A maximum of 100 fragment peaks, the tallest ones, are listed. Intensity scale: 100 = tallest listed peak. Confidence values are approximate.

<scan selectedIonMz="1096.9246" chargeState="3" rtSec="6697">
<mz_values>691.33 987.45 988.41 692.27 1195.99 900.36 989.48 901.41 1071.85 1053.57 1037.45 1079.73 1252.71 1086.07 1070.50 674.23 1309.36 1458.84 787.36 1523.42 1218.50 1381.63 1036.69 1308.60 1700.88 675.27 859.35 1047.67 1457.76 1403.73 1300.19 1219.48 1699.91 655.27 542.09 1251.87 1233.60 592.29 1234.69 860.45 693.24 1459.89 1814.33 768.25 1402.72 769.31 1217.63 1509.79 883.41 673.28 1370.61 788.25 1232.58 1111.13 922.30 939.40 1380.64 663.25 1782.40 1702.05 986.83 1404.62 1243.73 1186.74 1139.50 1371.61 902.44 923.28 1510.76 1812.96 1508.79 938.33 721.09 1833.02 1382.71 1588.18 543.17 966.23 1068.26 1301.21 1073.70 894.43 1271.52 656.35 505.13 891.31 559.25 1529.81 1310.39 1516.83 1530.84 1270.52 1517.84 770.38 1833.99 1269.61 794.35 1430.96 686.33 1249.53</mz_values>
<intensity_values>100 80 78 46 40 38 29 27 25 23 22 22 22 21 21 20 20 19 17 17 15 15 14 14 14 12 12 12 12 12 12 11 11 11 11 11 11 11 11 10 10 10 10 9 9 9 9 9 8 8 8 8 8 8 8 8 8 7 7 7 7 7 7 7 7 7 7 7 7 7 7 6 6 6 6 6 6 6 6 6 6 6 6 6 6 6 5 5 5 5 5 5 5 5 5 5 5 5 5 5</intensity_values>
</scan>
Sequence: (tmt)-FQSVPAQPGQTSPLLQYFGILLDQGQLN (very high)
Modified residues: a TMT 6/10/11-plex tag on the N-terminus; Elemental formula: C148[13C]4H235N36[15N]O44; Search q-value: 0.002; From protein: Clathrin heavy chain 1 (CLTC, Q00610); Taxon: Homo sapiens; Residues whose order the peaks leave open: F1-Q2, P5-A6, P8-Q10, P13-L15, G19-I20, Q24-N28
Fragment annotation: 505.13 = b2; 559.25 = y5; 592.29 = b3; 673.28 = b4-H2O; 674.23 = y6; 691.33 = b4; 692.27 = b4 M+1; 787.36 = y7; 788.25 = y7 M+1; 859.35 = b6; 883.41 = y8-NH3; 900.36 = y8; 901.41 = y8 M+1; 987.45 = b7; 1036.69 = b17^2; 1053.57 = y10-NH3; 1070.50 = y10; 1217.63 = y11; 1251.87 = b21^2; 1269.61 = b10; 1308.60 = b22^2; 1370.61 = b11; 1371.61 = b11 M+1; 1380.64 = y12; 1457.76 = b12; 1508.79 = y13

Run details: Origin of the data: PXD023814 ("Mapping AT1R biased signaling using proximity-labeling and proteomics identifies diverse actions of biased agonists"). Biological source: Homo sapiens. Protein digestion was performed with trypsin. Fragmentation mode: CID. MS2 resolution: low (0.5 m/z tolerance).